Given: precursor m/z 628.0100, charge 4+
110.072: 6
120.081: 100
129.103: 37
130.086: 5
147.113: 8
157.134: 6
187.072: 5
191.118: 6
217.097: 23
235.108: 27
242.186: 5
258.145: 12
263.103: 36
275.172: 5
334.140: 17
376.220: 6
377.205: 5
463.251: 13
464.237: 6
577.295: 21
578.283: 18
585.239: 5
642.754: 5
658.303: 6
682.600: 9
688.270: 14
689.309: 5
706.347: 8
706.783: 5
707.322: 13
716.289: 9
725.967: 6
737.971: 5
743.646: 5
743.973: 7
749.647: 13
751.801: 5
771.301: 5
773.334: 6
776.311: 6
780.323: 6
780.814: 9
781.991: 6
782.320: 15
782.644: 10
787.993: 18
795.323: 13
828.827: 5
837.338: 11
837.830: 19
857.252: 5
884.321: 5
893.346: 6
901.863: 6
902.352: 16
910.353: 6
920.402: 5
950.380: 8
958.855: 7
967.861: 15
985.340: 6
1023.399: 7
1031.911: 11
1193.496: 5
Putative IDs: {"FDALKDDDSGDHDQNEEN[Deamidated]STQK": "70%", "FDALKDDDSGDHDQ[Deamidated]NEENSTQK": "15%", "FDALKDDDSGDHDQN[Deamidated]EENSTQK": "10%"}
The fragments leave the site open.
From protein: Eukaryotic translation initiation factor 4E type 2 (EIF4E2, O60573) | Organism: Homo sapiens | Measured neutral mass: 2508.011 Da
Interpreted peaks, assuming the first: 147.11 [y1 +K]; 275.17 [y2 +Q]; 376.22 [y3 +T]; 463.25 [y4 +S]; 578.28 [y5 +N[Deamidated]]; 707.32 [y6 +E]; 1193.50 [y10]; 751.80 [y13 2+ +GDH]; 795.32 [y14 2+ +S]; 910.35 [y16 2+ +DD]; 967.86 [y17 2+ +D]; 1031.91 [y18 2+ +K]; 688.27 [y18 3+]; 725.97 [y19 3+ +L]; 749.65 [y20 3+ +A]; 787.99 [y21 3+ +D]; 263.10 [b2 +FD]; 334.14 [b3 +A]; 920.40 [b8]; 716.29 [b13 2+]; 780.32 [b14 2+ +Q]; 837.34 [b15 2+ +N]; 901.86 [b16 2+ +E]; 129.10 [y1-H2O]; 130.09 [y1-NH3]; 258.15 [y2-NH3]; 689.31 [y6-H2O]; 958.86 [y17-H2O 2+]; 1023.40 [y18-NH3 2+]; 828.83 [b15-NH3 2+]; 893.35 [b16-NH3 2+]; 235.11 [a2]; 187.07 [int. DA]; 242.19 [int. LK]; 110.07 [Imm-H]; 120.08 [Imm-F]

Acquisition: Taxonomy: Homo sapiens. Protease for the digest: trypsin. Method used for fragmentation: HCD.